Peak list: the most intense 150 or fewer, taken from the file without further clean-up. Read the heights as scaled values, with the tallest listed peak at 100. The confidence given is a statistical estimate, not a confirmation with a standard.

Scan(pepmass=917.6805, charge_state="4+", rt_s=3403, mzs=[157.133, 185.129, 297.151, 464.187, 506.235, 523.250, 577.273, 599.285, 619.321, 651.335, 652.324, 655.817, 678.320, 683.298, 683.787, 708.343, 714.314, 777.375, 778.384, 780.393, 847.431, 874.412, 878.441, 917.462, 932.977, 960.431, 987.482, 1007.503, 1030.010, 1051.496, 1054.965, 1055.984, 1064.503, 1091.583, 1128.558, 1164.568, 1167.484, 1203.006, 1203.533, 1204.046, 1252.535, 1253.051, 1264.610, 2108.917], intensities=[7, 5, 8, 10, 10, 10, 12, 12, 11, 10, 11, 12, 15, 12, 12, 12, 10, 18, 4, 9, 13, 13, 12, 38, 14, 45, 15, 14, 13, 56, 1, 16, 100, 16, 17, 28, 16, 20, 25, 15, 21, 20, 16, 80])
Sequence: AIVDC(cam)GFEHPSEVQHEC(cam)IPQAVLGM(ox)DILC(cam)QAK
Probability: 60%
Measured neutral mass: 3666.693 Da
Explained peaks: 157.133 a2; 185.129 b2; 506.235 y4; 619.321 y5; 678.320 PSEVQH internal; 780.393 y14 2+; 847.431 y7; 1051.496 y9; 1054.965 b18 2+; 1164.568 y10; 2108.917 b18

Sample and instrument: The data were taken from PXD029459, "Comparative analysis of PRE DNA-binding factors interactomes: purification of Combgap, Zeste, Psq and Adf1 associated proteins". The sample derives from Drosophila melanogaster. Protein cleavage by trypsin. For these measurements the instrument was Orbitrap Fusion Lumos.